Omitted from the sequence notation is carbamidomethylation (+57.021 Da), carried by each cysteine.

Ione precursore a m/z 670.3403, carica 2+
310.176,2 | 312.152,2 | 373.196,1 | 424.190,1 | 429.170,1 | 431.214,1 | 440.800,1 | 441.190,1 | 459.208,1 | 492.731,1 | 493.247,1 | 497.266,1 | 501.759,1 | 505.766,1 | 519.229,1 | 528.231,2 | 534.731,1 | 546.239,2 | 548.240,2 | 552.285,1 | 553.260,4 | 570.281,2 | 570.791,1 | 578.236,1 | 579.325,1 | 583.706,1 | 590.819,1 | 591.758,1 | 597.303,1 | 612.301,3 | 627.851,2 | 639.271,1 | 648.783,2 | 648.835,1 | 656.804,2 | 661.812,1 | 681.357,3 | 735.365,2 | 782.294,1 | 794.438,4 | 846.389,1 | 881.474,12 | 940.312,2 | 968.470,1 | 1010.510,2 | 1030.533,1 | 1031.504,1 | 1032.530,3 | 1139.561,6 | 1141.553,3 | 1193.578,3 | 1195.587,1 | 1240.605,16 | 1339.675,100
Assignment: VTEESIKNEYK
Match confidence: 99%
Mods: none
Formula: C58H94N14O22
Precursor error: -0.5 ppm
Cleavages seen: 9 of 10
Neutral mass: 1338.666 Da
Labelled peaks:
1339.675,parent
1240.605,y10
881.474,y7
1139.561,y9
794.438,y6
553.260,y4
681.357,y5
1193.578,b10
612.301,y10-NH3 2+
1010.510,y8
310.176,y2
570.281,y9 2+
546.239,b5
528.231,b5-H2O
312.152,b3-H2O
505.766,y8 2+
431.214,a4
459.208,b4

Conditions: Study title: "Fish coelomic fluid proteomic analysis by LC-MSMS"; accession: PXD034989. Conditions of this sample: organism: Oncorhynchus mykiss. The proteins had been digested by trypsin. Which instrument? timsTOF Pro.